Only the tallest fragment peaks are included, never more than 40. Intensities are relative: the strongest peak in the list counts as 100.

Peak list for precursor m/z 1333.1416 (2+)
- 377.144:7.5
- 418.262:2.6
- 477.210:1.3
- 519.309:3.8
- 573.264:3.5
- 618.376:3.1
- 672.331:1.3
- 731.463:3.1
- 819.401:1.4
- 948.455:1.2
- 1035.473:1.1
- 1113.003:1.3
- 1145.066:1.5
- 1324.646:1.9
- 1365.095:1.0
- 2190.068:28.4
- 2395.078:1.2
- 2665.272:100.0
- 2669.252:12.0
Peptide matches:
- NDFVPVFESSSN[Deamidated]SM[Oxidation]TFQIVTGLTK (0.65)
- NDFVPVFESSSNSM[Oxidation]TFQ[Deamidated]IVTGLTK (0.15)
- something unlisted (0.20)
Positional isomers that this scan does not fully resolve.
Labelled peaks for the leading candidate:
b3 377.144
y4 418.262
y5 519.309
b5 573.264
y6 618.376
b6 672.331
y7 731.463
b7 819.401
b9 1035.473
y21++ 1145.066
y20 2190.068
precursor 2665.272

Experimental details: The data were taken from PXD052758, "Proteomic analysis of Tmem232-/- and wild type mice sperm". The sample under study is from Mus musculus. Experimental condition: material: sperm from caudal epididymis; time: 8 weeks old; multiplexed genotypes: Tmem232 knockout and wild type. The sample was digested using trypsin. Mass spectrometer: timsTOF Pro. Fragments with a clear isotope pattern were recalculated as singly charged ions.